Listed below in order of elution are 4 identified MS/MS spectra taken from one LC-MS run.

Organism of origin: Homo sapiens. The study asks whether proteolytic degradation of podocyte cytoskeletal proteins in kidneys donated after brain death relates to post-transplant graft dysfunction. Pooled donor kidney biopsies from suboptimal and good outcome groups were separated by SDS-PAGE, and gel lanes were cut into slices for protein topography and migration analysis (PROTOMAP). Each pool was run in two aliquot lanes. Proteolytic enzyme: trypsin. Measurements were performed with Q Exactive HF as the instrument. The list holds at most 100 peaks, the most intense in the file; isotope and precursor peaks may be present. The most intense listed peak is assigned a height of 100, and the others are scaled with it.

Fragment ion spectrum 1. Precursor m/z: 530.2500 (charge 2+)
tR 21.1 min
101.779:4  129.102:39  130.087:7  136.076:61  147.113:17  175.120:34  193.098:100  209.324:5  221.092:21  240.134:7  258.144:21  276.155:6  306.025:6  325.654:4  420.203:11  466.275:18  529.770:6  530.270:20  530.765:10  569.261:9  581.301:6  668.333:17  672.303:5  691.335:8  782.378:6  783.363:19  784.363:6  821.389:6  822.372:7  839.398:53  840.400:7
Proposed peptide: GYGNSDYKR (confidence 90%)
PTMs: none
Backbone bonds with an ion: 6 of 8
Protein: Complement C5 (C5, P01031)
Precursor neutral mass: 1058.485 Da
Order taken from the database: G1-Y2, Y7-K8
Ion assignments:
175.120: y1+
466.275: y3+
581.301: y4+
668.333: y5+
782.378: y6+
839.398: y7+
420.203: y7++
221.092: b2+
821.389: y7-H2O+
822.372: y7-NH3+
193.098: a2+
136.076: imm(Y)
840.400: y7+ M+1

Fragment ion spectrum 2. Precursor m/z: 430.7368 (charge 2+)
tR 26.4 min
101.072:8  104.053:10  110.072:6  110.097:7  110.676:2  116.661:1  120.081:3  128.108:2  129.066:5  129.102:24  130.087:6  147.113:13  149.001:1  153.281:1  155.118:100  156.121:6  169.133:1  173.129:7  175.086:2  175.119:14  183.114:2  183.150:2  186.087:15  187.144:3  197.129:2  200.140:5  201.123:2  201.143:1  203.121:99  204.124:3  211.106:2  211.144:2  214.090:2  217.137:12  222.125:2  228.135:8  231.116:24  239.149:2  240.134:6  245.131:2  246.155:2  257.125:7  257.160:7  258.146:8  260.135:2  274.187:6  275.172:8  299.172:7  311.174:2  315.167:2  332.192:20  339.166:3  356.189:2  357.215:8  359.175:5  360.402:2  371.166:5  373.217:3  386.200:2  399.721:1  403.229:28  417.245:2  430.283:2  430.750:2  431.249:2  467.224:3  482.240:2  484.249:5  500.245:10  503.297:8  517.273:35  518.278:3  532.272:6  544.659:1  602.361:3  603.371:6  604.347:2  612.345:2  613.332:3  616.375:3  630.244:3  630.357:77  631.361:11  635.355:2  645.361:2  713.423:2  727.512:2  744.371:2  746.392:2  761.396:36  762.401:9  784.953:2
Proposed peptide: VMLNAGQK (confidence 99%)
PTMs: none
Backbone bonds with an ion: 7 of 7
Protein: Tensin-1 (TNS1, Q9HBL0)
Precursor neutral mass: 859.459 Da
Order taken from the database: none
Ion assignments:
147.113: y1+
275.172: y2+
332.192: y3+
403.229: y4+
517.273: y5+
630.357: y6+
761.396: y7+
231.116: b2+
129.102: y1-H2O+
130.087: y1-NH3+
257.160: y2-H2O+
258.146: y2-NH3+
315.167: y3-NH3+
386.200: y4-NH3+
500.245: y5-NH3+
613.332: y6-NH3+
744.371: y7-NH3+
203.121: a2+
129.066: internal-AG
186.087: internal-NA
200.140: internal-LN-CO
217.137: internal-ML-CO
228.135: internal-LN
245.131: internal-ML
257.125: internal-AGQ
299.172: internal-LNA
359.175: internal-MLN
371.166: internal-NAGQ
101.072: imm(Q)
104.053: imm(M)
201.143: internal-LN-CO M+1
204.124: a2+ M+1
518.278: y5+ M+1
631.361: y6+ M+1
762.401: y7+ M+1

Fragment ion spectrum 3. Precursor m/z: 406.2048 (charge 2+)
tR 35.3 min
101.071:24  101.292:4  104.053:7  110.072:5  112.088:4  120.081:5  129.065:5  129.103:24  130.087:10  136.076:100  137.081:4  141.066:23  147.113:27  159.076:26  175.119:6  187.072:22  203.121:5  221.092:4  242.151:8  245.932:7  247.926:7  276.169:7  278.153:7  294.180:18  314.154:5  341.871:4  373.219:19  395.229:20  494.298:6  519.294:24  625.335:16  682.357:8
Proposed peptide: GEMVTFK (confidence 99%)
PTMs: none
Backbone bonds with an ion: 5 of 6
Protein: Integrin alpha-1 (ITGA1, P56199)
Precursor neutral mass: 810.395 Da
Order taken from the database: G1-E2
Ion assignments:
147.113: y1+
294.180: y2+
395.229: y3+
494.298: y4+
625.335: y5+
187.072: b2+
129.103: y1-H2O+
130.087: y1-NH3+
276.169: y2-H2O+
159.076: a2+
104.053: imm(M)
120.081: imm(F)

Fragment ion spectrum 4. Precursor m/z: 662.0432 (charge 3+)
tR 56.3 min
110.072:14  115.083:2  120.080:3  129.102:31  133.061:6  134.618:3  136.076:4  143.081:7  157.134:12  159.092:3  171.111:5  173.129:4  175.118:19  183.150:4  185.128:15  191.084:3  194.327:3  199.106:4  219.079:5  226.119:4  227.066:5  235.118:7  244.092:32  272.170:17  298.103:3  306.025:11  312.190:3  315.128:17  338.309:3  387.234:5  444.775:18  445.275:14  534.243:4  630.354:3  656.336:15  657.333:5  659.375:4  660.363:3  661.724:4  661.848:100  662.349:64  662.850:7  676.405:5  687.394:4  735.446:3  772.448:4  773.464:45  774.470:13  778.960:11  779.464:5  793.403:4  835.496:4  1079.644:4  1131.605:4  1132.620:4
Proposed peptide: DQAIALLKDKDPGAFLIR (confidence 90%)
PTMs: none
Backbone bonds with an ion: 8 of 17
Protein: Tensin-2 (TNS2, Q63HR2)
Precursor neutral mass: 1983.108 Da
Order taken from the database: D1-Q2, A5-L7, D9-D11, G13-I17
Ion assignments:
175.118: y1+
676.405: y6+
773.464: y7+
387.234: y7++
1131.605: y10+
630.354: y11++
778.960: y14++
835.496: y15++
244.092: b2+
315.128: b3+
659.375: y6-NH3+
227.066: b2-NH3+
298.103: b3-NH3+
157.134: internal-AI-CO
185.128: internal-AI
226.119: internal-PGA
445.275: internal-AFLI
120.080: imm(F)
774.470: y7+ M+1
779.464: y14++ M+1